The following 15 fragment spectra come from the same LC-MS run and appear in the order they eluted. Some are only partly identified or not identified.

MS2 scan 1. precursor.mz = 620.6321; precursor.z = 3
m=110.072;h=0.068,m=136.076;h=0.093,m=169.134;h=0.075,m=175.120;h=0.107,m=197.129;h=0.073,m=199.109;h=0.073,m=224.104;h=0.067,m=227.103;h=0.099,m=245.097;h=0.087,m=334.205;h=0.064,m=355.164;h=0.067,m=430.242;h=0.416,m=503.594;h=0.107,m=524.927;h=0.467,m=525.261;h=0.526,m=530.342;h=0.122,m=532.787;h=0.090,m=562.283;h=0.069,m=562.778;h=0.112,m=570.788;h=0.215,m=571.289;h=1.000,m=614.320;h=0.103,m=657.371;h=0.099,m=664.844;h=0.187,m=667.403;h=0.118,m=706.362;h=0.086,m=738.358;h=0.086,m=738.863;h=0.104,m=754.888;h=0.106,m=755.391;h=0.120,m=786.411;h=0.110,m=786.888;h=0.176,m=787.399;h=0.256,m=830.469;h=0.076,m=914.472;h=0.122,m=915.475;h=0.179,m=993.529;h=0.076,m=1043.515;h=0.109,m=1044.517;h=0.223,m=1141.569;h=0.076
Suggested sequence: EGTPM[Oxidation]TYAYYHQVKR (confidence 99%)
Fragment ions: 175.120 y1; 530.342 y4; 667.403 y5; 334.205 y5(2+); 830.469 y6; 993.529 y7; 532.787 y8(2+); 614.320 y9(2+); 664.844 y10(2+); 738.358 y11(2+); 786.888 y12(2+); 524.927 y12(3+); 706.362 y11-64(2+); 754.888 y12-64(2+); 110.072 imm. H; 136.076 imm. Y; 525.261 y12(3+) iso1; 738.863 y11(2+) iso1; 755.391 y12-64(2+) iso1

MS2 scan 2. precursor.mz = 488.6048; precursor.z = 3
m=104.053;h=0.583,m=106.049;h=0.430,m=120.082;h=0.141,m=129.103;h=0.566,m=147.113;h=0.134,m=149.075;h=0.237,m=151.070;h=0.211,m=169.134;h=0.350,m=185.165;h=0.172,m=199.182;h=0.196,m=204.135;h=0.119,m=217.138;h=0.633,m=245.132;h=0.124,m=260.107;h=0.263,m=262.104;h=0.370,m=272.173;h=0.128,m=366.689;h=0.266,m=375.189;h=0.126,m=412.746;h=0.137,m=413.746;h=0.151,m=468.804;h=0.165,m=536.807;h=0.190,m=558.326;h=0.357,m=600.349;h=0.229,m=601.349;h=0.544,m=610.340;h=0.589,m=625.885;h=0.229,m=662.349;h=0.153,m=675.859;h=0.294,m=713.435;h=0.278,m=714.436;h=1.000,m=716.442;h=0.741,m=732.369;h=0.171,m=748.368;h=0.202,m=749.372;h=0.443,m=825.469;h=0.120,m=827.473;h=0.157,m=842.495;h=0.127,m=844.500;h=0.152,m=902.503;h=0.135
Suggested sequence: IMFGLTKDPEKGK (confidence 99%)
Fragment ions: 147.113 y1; 204.135 y2; 558.326 y5; 902.503 y8; 536.807 y10(2+); 610.340 y11(2+); 675.859 y12(2+); 245.132 b2; 129.103 y1-18; 217.138 a2; 104.053 imm. M; 120.082 imm. F

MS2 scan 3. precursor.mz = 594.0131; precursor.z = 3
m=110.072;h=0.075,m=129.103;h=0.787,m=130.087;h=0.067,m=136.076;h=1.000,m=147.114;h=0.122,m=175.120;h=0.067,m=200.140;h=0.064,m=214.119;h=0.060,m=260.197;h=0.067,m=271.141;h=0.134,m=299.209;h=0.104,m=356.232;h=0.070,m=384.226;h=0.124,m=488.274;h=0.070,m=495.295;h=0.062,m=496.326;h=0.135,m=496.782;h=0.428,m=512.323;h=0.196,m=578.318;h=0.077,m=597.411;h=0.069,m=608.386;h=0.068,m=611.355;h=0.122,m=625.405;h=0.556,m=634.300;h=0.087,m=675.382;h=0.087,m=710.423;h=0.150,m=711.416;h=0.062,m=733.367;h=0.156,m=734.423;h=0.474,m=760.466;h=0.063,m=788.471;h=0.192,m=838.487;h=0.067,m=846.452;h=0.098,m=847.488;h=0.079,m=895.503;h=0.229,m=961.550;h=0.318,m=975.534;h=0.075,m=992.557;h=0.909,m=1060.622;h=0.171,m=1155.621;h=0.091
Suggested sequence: IKGVNIYPGQVDHVLK (confidence 99%)
Fragment ions: 147.114 y1; 260.197 y2; 496.326 y4; 611.355 y5; 710.423 y6; 838.487 y7; 895.503 y8; 992.557 y9; 496.782 y9(2+); 1155.621 y10; 578.318 y10(2+); 299.209 b3; 512.323 b5; 625.405 b6; 788.471 b7; 129.103 y1-18; 130.087 y1-17; 975.534 y9-17; 488.274 y9-17(2+); 495.295 b5-17; 597.411 a6; 214.119 int(VN); 271.141 int(GVN); 384.226 int(GVNI); 634.300 int(PGQVDH); 110.072 imm. H; 136.076 imm. Y

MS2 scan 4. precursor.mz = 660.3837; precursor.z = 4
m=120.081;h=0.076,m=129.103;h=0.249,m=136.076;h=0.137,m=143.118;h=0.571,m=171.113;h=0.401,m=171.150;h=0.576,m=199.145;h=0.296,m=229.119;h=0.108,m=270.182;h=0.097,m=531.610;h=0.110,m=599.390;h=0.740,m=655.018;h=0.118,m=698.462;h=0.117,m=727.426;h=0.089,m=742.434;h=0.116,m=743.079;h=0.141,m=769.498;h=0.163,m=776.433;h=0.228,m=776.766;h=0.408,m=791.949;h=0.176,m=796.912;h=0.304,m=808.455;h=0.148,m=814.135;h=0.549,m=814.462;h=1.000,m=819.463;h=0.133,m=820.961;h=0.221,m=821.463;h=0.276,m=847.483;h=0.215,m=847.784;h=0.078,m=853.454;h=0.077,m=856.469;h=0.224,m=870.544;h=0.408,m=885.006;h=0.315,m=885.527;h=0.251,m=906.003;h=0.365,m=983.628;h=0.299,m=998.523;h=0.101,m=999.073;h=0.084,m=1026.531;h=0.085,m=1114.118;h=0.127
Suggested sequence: VVLTTENIKGTPERLPITYAGLPR (confidence 60%)
Fragment ions: 820.961 y15(2+); 885.006 y16(2+); 776.433 y21(3+); 814.135 y22(3+); 199.145 b2; 171.150 a2; 136.076 imm. Y; 776.766 y21(3+) iso1; 814.462 y22(3+) iso1; 821.463 y15(2+) iso1

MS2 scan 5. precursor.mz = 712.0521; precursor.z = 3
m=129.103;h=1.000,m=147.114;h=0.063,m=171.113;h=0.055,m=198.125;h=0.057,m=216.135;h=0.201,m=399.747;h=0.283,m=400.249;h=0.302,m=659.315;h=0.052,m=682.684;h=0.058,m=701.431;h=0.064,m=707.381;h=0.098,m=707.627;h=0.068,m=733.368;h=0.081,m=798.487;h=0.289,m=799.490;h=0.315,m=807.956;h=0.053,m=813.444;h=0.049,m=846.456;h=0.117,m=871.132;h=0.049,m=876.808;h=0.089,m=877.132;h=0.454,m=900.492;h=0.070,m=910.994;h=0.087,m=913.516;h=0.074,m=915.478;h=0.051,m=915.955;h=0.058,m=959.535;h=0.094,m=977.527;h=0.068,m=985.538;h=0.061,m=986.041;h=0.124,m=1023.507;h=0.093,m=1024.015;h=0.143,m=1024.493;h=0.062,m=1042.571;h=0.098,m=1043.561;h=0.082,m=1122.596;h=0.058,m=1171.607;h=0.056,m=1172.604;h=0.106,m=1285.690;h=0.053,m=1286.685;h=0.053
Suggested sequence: KAVEDGGLNKYLLEMANIR (confidence 60%)
Fragment ions: 733.368 y6; 846.456 y7; 959.535 y8; 1122.596 y9

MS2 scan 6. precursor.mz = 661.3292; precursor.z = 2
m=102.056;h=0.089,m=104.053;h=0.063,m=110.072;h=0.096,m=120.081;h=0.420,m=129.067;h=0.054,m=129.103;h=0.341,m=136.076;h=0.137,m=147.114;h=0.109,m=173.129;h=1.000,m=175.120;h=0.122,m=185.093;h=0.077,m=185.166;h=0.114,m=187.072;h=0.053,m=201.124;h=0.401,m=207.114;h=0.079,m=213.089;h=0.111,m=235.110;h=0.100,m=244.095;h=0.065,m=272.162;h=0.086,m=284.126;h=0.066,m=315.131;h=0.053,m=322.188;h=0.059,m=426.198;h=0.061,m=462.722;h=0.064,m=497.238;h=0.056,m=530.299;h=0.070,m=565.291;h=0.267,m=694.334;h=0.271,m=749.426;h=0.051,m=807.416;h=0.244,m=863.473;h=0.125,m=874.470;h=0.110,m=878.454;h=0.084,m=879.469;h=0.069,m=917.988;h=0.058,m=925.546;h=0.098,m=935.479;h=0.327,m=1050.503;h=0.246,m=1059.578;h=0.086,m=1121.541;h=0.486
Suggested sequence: SIADGAIEGWFR (confidence 90%)
Fragment ions: 175.120 y1; 322.188 y2; 565.291 y4; 694.334 y5; 807.416 y6; 878.454 y7; 935.479 y8; 1050.503 y9; 1121.541 y10; 201.124 b2; 272.162 b3; 426.198 b5-18; 497.238 b6-18; 173.129 a2; 129.067 int(GA); 187.072 int(AD); 244.095 int(ADG); 315.131 int(ADGA); 102.056 imm. E; 120.081 imm. F

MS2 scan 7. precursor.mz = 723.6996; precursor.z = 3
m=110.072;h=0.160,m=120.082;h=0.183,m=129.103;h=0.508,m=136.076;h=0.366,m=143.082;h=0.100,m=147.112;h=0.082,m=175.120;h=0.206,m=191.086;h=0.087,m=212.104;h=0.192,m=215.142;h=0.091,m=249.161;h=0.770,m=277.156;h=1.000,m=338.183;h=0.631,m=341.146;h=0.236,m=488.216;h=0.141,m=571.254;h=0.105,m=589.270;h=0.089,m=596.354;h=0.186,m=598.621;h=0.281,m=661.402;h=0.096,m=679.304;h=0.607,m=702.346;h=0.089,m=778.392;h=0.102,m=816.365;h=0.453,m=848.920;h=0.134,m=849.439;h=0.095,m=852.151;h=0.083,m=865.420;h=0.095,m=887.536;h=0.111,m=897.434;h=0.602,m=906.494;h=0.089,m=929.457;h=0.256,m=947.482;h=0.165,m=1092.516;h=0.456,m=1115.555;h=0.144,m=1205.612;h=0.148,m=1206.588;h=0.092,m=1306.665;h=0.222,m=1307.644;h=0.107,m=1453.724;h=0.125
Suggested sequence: IYVPNEFTIYLHPEDYR (confidence 99%)
Fragment ions: 175.120 y1; 338.183 y2; 679.304 y5; 816.365 y6; 929.457 y7; 1092.516 y8; 1205.612 y9; 1306.665 y10; 1453.724 y11; 848.920 y13(2+); 897.434 y14(2+); 598.621 y14(3+); 277.156 b2; 249.161 a2; 212.104 int(PN); 215.142 int(TI); 341.146 int(PNE); 488.216 int(PNEF); 589.270 int(PNEFT); 702.346 int(PNEFTI); 110.072 imm. H; 120.082 imm. F; 136.076 imm. Y

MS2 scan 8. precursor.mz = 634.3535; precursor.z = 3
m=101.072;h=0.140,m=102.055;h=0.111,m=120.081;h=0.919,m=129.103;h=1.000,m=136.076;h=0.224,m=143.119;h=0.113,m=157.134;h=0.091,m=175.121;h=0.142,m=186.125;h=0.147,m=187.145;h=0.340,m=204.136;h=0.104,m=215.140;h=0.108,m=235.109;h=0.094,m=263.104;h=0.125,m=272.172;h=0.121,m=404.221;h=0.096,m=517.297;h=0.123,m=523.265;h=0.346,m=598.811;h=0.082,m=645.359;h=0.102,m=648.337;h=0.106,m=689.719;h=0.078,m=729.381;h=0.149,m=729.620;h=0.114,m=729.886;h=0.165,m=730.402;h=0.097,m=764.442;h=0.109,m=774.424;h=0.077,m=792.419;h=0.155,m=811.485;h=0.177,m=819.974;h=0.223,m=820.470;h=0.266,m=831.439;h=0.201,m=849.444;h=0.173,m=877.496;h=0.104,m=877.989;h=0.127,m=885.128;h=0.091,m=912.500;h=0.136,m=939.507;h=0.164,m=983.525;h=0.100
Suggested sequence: FDGPPRVVALGFQLAEGK (confidence 99%)
Fragment ions: 204.136 y2; 404.221 y4; 517.297 y5; 645.359 y6; 792.419 y7; 849.444 y8; 819.974 y16(2+); 877.496 y17(2+); 263.104 b2; 939.507 b9; 129.103 y1-18; 186.125 y2-18; 774.424 y7-18; 831.439 y8-18; 235.109 a2; 101.072 imm. Q; 102.055 imm. E; 120.081 imm. F; 820.470 y16(2+) iso1

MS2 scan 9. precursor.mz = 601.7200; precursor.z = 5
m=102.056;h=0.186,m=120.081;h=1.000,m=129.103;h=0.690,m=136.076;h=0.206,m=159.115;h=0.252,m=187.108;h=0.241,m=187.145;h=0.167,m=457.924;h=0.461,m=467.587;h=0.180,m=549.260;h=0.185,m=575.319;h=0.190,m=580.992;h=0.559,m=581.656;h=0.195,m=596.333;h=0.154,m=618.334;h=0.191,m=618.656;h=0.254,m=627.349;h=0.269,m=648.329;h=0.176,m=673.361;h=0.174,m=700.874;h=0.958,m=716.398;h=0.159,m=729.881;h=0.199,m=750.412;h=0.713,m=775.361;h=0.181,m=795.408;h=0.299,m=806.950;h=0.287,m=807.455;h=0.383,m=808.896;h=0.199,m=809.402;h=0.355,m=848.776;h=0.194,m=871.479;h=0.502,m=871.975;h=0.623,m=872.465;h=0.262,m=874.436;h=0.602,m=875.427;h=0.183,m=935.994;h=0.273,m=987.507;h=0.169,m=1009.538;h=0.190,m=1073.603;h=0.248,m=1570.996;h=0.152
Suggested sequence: VSFKPDAEIFEELVFNHETLSQRLR (confidence 90%)
Fragment ions: 627.349 y10(2+); 700.874 y11(2+); 467.587 y11(3+); 750.412 y12(2+); 806.950 y13(2+); 871.479 y14(2+); 935.994 y15(2+); 1009.538 y16(2+); 673.361 y16(3+); 187.108 b2; 874.436 b8; 987.507 b9; 618.334 y10-18(2+); 159.115 a2; 102.056 imm. E; 120.081 imm. F; 807.455 y13(2+) iso1; 871.975 y14(2+) iso1

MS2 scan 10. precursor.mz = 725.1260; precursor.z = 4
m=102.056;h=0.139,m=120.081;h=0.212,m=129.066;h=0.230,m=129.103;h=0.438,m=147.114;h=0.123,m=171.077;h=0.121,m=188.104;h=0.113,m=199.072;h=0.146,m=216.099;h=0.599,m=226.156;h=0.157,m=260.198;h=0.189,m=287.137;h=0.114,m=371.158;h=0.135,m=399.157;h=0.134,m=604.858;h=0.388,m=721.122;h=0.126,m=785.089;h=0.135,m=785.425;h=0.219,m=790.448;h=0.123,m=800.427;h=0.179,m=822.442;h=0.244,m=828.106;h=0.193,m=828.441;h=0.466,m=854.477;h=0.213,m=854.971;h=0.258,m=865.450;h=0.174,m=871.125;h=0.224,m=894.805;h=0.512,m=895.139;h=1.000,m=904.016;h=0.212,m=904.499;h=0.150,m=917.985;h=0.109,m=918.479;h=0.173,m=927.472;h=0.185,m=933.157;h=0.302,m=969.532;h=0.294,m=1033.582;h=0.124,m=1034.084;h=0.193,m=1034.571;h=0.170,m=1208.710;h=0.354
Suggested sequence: TNAEETWKMVEQELPKYFKVGEIK (confidence 90%)
Fragment ions: 147.114 y1; 260.198 y2; 1208.710 y10; 604.858 y10(2+); 854.477 y14(2+); 904.016 y15(2+); 969.532 y16(2+); 1033.582 y17(2+); 785.089 y19(3+); 828.106 y20(3+); 871.125 y21(3+); 894.805 y22(3+); 216.099 b2; 287.137 b3; 129.103 y1-18; 199.072 b2-17; 399.157 b4-17; 188.104 a2; 226.156 int(PK); 102.056 imm. E; 120.081 imm. F; 785.425 y19(3+) iso1; 828.441 y20(3+) iso1; 895.139 y22(3+) iso1; 1034.084 y17(2+) iso1

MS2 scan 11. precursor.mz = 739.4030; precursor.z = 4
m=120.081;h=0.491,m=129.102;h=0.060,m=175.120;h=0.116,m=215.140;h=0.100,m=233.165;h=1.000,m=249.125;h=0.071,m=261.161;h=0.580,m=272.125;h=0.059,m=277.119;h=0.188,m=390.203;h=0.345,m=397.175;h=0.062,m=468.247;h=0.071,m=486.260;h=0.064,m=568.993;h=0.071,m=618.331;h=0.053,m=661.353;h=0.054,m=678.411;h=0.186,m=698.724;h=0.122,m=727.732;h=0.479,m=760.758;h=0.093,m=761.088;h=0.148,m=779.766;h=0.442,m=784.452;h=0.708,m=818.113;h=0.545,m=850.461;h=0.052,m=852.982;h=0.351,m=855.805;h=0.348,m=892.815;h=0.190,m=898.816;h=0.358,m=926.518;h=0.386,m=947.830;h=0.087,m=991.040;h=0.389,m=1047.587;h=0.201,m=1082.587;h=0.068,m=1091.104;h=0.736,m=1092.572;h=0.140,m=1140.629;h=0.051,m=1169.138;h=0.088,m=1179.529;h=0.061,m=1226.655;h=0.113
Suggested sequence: LFELDGVSLEFHPDALRTVAQEALKR (confidence 99%)
Fragment ions: 175.120 y1; 678.411 y12(2+); 784.452 y14(2+); 852.982 y15(2+); 568.993 y15(3+); 926.518 y16(2+); 991.040 y17(2+); 1047.587 y18(2+); 698.724 y18(3+); 1091.104 y19(2+); 727.732 y19(3+); 1140.629 y20(2+); 760.758 y20(3+); 1169.138 y21(2+); 779.766 y21(3+); 1226.655 y22(2+); 818.113 y22(3+); 855.805 y23(3+); 898.816 y24(3+); 947.830 y25(3+); 261.161 b2; 390.203 b3; 1082.587 y19-17(2+); 233.165 a2; 249.125 int(FE-28); 272.125 int(DGV); 277.119 int(FE); 120.081 imm. F; 761.088 y20(3+) iso1

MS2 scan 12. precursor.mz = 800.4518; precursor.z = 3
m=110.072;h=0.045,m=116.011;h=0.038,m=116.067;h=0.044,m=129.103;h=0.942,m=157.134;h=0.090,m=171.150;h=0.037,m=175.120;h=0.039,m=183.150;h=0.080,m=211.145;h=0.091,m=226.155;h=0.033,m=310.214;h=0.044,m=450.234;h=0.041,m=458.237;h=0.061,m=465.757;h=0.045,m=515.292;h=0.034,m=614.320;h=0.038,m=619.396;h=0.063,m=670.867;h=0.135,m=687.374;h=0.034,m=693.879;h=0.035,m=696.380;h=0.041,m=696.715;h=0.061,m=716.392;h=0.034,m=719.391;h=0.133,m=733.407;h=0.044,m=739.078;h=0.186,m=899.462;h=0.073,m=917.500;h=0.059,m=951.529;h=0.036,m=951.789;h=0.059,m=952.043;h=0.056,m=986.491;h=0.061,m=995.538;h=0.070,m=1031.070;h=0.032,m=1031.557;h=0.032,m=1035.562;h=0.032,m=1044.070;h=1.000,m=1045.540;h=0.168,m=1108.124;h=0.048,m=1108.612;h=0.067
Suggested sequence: AIKPGVTTAELDRLAEDFILAR (confidence 90%)
Fragment ions: 175.120 y1; 619.396 y5; 716.392 y12(2+); 917.500 y16(2+); 995.538 y18(2+); 1044.070 y19(2+); 696.380 y19(3+); 1108.124 y20(2+); 739.078 y20(3+); 515.292 y9-18(2+); 1035.562 y19-17(2+); 951.529 b10-17; 157.134 a2; 696.715 y19(3+) iso1

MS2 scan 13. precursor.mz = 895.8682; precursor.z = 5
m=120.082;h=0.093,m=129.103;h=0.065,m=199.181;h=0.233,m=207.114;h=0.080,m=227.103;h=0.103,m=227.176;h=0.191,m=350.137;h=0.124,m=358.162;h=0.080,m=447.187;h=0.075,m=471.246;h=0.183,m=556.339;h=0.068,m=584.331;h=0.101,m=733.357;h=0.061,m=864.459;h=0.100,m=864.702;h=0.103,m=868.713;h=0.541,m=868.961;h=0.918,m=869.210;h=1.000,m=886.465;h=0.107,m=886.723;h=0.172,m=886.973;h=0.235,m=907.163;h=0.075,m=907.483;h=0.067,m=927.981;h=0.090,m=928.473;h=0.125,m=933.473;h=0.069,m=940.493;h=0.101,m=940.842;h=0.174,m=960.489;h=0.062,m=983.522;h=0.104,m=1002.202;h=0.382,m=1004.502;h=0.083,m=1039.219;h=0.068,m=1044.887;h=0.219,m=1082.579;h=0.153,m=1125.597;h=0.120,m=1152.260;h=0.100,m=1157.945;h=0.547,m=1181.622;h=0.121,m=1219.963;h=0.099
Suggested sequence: LLEDLSFDAPELQGQTITIDRDYVQQKLGDIVKNEDLSR (confidence 90%)
Fragment ions: 733.357 y6; 940.493 y24(3+); 1002.202 y26(3+); 1044.887 y27(3+); 1082.579 y28(3+); 1125.597 y29(3+); 1157.945 y30(3+); 1181.622 y31(3+); 1219.963 y32(3+); 227.176 b2; 471.246 b4; 584.331 b5; 933.473 b8; 1004.502 b9; 199.181 a2; 556.339 a5; 350.137 int(SFD); 358.162 int(LED); 120.082 imm. F

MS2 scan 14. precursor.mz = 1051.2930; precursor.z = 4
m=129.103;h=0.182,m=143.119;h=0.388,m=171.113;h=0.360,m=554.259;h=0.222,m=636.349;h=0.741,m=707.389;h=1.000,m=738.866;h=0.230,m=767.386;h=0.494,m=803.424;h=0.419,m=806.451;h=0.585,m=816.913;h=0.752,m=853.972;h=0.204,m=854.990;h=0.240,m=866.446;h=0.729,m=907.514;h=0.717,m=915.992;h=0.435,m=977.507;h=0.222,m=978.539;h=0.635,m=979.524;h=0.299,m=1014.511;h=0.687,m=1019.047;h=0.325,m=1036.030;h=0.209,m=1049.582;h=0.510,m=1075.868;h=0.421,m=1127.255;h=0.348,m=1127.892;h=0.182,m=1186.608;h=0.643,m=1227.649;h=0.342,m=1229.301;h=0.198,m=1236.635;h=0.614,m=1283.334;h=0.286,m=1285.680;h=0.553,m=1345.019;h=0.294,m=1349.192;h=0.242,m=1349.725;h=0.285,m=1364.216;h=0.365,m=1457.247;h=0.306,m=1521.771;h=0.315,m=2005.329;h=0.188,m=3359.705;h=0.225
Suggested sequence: AVADYLEAHHLAGQGVVVGYDNRFLSEQLAATVAGVFTGR (confidence 90%)
Fragment ions: 636.349 y6; 707.389 y7; 806.451 y8; 907.514 y9; 978.539 y10; 1049.582 y11; 1019.047 y19(2+); 1186.608 y22(2+); 1285.680 y24(2+); 171.113 b2; 554.259 b10(2+); 738.866 b14(2+); 767.386 b15(2+); 816.913 b16(2+); 866.446 b17(2+); 915.992 b18(2+); 143.119 a2

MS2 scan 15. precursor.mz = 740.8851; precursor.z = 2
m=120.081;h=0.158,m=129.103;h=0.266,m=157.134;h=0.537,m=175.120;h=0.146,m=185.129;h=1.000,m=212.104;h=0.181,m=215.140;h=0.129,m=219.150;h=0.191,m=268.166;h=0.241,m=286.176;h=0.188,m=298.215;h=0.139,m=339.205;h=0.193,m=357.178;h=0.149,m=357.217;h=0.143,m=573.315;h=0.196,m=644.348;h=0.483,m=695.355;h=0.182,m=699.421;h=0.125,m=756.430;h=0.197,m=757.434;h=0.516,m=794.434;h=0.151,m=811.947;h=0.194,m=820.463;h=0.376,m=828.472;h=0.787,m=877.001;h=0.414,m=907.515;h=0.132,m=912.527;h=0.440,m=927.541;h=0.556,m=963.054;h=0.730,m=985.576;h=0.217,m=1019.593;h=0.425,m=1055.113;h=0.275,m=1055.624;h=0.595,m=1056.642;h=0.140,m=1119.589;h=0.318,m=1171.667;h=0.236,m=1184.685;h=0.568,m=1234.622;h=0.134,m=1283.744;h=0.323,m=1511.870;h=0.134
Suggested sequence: VFDPDLVEIFMR (confidence 90%)
Fragment ions: 175.120 y1; 695.355 y5; 794.434 y6; 907.515 y7; 1119.589 y9; 1234.622 y10; 219.150 a2; 120.081 imm. F

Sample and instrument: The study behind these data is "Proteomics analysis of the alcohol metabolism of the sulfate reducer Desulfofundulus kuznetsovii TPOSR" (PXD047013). Derived from Desulfofundulus sp. TPOSR. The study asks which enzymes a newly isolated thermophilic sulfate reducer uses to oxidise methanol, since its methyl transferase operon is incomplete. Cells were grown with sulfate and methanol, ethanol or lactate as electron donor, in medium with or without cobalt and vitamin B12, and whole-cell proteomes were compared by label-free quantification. The sample: strain: TPOSR (DSM 110707); genome: GCF_011393055.1; material: cells; treatment: lactate (20 mM) as electron donor; time: mid-exponential phase. Proteins were cut into peptides with trypsin. Instrument: Orbitrap Exploris 480 (fragmentation by HCD).